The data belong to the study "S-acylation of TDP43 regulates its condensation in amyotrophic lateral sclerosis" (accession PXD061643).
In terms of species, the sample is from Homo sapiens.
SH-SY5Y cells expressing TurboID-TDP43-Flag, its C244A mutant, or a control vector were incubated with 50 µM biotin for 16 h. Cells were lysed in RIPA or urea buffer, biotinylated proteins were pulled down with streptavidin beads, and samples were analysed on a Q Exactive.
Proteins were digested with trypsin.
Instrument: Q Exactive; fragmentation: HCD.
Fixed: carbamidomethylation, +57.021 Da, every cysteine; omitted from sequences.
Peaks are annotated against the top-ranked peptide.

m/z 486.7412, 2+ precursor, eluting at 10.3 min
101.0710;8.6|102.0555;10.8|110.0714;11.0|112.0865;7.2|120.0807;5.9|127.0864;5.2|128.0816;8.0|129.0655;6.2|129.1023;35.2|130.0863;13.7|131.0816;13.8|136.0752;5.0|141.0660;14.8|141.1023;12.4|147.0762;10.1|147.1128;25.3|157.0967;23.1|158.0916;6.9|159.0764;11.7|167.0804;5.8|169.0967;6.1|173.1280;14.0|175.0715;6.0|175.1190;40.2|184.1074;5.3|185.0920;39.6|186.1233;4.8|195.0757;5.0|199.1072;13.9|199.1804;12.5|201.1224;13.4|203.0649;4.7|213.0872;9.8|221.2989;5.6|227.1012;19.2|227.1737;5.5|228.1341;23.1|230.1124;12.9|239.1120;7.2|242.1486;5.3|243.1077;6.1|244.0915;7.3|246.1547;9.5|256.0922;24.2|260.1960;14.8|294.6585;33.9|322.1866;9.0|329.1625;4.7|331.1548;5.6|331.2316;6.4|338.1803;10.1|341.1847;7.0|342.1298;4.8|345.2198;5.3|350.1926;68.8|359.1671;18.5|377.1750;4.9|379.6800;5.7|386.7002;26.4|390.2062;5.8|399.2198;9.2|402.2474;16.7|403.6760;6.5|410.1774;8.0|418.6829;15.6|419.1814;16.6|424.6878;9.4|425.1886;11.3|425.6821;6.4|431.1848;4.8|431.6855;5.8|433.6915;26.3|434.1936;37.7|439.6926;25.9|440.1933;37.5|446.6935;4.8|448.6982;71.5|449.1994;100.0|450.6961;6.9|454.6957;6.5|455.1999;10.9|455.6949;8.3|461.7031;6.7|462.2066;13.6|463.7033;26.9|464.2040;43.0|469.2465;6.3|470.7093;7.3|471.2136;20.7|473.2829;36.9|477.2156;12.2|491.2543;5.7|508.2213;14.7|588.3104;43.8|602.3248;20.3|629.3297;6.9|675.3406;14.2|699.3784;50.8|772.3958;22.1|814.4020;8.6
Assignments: [(102.0555, "imm E"), (112.0865, "imm R-NH3"), (131.0816, "a2+"), (141.0660, "b2-H2O+"), (158.0916, "y1-NH3+"), (159.0764, "b2+"), (175.1190, "y1+"), (228.1341, "int AGV"), (246.1547, "y2+"), (256.0922, "b3-H2O+"), (341.1847, "y7-H2O++"), (342.1298, "int DPE"), (350.1926, "y7++"), (402.2474, "y4+"), (473.2829, "y5+"), (602.3248, "y6+"), (699.3784, "y7+"), (814.4020, "y8+")]
ID: ASDPEAGVAR [very high, 99%]
Precursor error: +0.6 ppm
Cleavages seen: 7 of 9
From protein: Probable ATP-dependent RNA helicase DDX56 (DDX56, Q9NY93)
Location: 338-347
Neutral mass: 971.468 Da